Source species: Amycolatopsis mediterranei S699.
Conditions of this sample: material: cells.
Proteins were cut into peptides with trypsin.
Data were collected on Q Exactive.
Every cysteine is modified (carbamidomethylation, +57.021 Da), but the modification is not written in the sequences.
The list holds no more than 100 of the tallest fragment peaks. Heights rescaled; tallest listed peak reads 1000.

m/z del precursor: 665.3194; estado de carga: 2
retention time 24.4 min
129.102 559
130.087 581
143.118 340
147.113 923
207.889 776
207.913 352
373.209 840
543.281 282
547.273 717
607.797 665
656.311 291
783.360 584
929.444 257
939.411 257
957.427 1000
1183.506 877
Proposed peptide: DEGIRPDSSPEK
Assignment confidence: 90%
Calculated mass: 1328.6208 Da; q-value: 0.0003; Taxon: Amycolatopsis mediterranei; Measured neutral mass: 1328.624 Da; Order not shown by the fragments: G3-D7, P10-E11
Marked peaks:
ion	m/z
y1-H2O	129.102
y1-NH3	130.087
y1	147.113
y3	373.209
y10^2+	543.281
y5	547.273
y11^2+	607.797
precursor-H2O^2+	656.311
b7	783.360
b9-H2O	939.411
b9	957.427
b11	1183.506